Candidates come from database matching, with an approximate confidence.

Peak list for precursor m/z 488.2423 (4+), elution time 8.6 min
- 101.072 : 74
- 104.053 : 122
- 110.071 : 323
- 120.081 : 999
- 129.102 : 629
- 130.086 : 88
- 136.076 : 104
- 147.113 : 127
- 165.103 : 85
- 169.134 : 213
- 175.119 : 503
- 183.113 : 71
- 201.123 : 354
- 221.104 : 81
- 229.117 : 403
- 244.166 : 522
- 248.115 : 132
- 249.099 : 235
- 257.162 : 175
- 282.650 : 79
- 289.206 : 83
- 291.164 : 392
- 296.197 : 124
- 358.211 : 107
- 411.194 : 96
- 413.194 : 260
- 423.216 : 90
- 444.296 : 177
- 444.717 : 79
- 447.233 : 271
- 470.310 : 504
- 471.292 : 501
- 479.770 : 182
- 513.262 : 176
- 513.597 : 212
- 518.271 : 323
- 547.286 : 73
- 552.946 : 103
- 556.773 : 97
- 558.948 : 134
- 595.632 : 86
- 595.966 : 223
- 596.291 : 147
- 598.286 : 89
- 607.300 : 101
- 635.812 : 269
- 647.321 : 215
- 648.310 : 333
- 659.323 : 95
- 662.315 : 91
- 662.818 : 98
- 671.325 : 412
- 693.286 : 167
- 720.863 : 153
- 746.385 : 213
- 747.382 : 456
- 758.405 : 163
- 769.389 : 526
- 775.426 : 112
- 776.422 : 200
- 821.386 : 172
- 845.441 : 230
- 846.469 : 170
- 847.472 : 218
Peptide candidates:
#1 FQHPVAGTYKKEC(pam)NEK | likely
Peak identities: 147.11: y(1) +K, 693.29: y(5), 821.39: y(6) +K, 411.19: y(6)++, 556.77: y(8)++ +YK, 607.30: y(9)++ +T, 635.81: y(10)++ +G, 671.33: y(11)++ +A, 720.86: y(12)++ +V, 769.39: y(13)++ +P, 513.26: y(13)+++, 413.19: b(3) +FQH, 558.95: b(14)+++, 129.10: y(1)-H2O, 130.09: y(1)-NH3, 662.82: y(11)-NH3++, 101.07: imm Q, 110.07: imm H, 120.08: imm F, 136.08: imm Y, 513.60: y(13)+++ isotope

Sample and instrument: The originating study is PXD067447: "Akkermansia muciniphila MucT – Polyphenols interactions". In terms of species, the sample is from Akkermansia muciniphila ATCC BAA-835. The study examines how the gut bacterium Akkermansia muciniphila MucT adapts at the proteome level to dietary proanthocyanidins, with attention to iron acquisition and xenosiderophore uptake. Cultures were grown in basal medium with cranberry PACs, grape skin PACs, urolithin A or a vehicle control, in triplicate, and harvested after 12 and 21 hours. Sample conditions: strain: MucT (ATCC BAA-835); material: cells; medium: basal medium; treatment: vehicle control; time: 12 h. Digest: trypsin. The instrument in this experiment was Orbitrap Exploris 480; ions were fragmented by HCD.